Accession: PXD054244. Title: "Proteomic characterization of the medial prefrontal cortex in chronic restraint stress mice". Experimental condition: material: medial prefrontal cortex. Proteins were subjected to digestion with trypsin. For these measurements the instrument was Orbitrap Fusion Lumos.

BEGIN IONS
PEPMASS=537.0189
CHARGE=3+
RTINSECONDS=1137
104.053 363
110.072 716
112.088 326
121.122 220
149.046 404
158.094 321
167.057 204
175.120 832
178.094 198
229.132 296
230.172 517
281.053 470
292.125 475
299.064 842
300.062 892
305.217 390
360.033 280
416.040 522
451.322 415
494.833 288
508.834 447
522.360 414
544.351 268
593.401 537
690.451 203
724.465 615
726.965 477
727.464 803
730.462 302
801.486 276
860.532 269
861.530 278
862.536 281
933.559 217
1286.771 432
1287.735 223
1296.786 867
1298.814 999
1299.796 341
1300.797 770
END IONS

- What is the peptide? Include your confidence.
  (tmtpro)-K(tmtpro)AAHAAK(tmtpro) (confidence 99%)

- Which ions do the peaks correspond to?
  110.072 is Imm-H, 305.217 is cleaved tag, 451.322 is y1, 508.834 is b4(2+), 522.360 is y2, 544.351 is b5(2+), 593.401 is y3, 730.462 is y4, 801.486 is y5